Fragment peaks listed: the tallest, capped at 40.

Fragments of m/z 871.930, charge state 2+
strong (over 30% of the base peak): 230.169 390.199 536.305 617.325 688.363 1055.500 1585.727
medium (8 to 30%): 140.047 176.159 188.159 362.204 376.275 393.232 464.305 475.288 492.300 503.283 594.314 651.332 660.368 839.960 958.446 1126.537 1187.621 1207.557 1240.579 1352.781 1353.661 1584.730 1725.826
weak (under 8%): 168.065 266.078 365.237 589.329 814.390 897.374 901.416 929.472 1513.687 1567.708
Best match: (tmt)-C(cam)INAPGSYDC(cam)K(tmt)
Match probability: 99%
Mods: a TMT 6/10/11-plex tag on the N-terminus, carbamidomethylation on C1, carbamidomethylation on C10 and a TMT 6/10/11-plex tag on K11
Elemental formula: C68[13C]8H121N17[15N]2O23S2
Calculated monoisotopic mass: 1741.8533 Da
Observed mass: 1741.845 Da
Fragment annotation: 230.17: cleaved tag; 362.20: a1; 376.28: y1; 390.20: b1; 475.29: a2; 503.28: b2; 536.31: y2; 589.33: a3; 617.33: b3; 651.33: y3; 660.37: a4; 688.36: b4; 814.39: y4; 929.47: b7; 958.45: y6; 1055.50: y7; 1126.54: y8; 1207.56: b9; 1240.58: y9; 1353.66: y10

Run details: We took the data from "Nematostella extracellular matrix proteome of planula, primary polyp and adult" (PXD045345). The sample comes from Nematostella vectensis. Sample details: material: decellularized mesoglea (extracellular matrix). enzyme=trypsin. Which instrument? Q Exactive.